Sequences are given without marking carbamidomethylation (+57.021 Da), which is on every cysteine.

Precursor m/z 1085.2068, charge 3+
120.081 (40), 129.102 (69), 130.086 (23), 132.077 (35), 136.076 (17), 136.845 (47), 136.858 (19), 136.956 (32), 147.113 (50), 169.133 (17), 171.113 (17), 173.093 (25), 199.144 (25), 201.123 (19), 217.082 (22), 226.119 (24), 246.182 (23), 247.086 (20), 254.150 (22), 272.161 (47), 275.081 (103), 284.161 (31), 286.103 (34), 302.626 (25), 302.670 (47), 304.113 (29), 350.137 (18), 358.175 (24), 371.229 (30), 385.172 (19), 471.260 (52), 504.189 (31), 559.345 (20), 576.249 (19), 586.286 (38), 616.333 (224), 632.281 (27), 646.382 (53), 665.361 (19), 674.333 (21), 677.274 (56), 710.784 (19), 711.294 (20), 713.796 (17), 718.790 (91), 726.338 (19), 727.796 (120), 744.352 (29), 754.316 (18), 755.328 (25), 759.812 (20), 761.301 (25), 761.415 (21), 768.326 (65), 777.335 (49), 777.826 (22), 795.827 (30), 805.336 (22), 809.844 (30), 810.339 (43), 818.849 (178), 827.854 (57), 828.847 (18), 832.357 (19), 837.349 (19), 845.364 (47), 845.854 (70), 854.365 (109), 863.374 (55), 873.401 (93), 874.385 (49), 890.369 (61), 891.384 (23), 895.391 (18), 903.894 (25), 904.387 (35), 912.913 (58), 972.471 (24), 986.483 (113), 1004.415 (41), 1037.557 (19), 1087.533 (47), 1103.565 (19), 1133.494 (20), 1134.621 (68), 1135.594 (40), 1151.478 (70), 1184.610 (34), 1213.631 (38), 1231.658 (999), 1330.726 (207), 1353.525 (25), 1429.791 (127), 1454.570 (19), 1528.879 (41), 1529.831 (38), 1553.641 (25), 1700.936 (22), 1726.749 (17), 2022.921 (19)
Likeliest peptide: NCTQKEENFSDTVTAVVVPPYIDSAEIVK (prob. 99%)
Mods: only the fixed ones | Precursor error: +3.9 ppm | Explained intensity: 73% | Backbone bonds with an ion: 21 of 28 | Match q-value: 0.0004 | Protein's organism: Brachypodium distachyon | Measured neutral mass: 3252.599 Da
Assignments: 1231.658 [y11], 616.333 [y11^2], 1330.726 [y12], 818.849 [b14-H2O^2], 1429.791 [y13], 727.796 [b12^2], 854.365 [b15-H2O^2], 275.081 [b2], 718.790 [b12-H2O^2], 1151.478 [b9], 129.102 [y1-H2O], 1134.621 [y10], 768.326 [b13-H2O^2], 890.369 [b7], 912.913 [b16^2], 827.854 [b14^2], 677.274 [b11^2], 863.374 [b15^2], 646.382 [y6], 471.260 [internal PPYI], 147.113 [y1], 777.335 [b13^2], 272.161 [internal VTA], 1528.879 [y14], 1004.415 [b8], 120.081 [F immonium], 1213.631 [y11-H2O], 586.286 [internal PPYID], 904.387 [b16-NH3^2], 286.103 [internal SDT-H2O], 504.189 [b4], 371.229 [internal VTAV], 304.113 [internal SDT], 632.281 [b5], 173.093 [internal TA], 903.894 [b16-H2O^2], 1353.525 [b11], 1553.641 [b13], 199.144 [internal VV], 358.175 [internal PPY], 130.086 [y1-NH3], 246.182 [y2], 254.150 [internal VTA-H2O], 217.082 [internal DT], 1700.936 [y16], 761.415 [y7], 559.345 [y5], 247.086 [a2], 201.123 [internal TV], 2022.921 [b18], 576.249 [b9^2], 1037.557 [y9], 1454.570 [b12], 350.137 [internal FSD], 171.113 [internal AV], 136.076 [Y immonium]

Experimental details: The sample was obtained from Brachypodium distachyon. Sample details: material: leaf; health: healthy; extract: co-immunoprecipitation eluate, in-gel trypsin digest. Cleaved with trypsin. The fragmentation method was HCD, and the measurements were made on Q Exactive HF.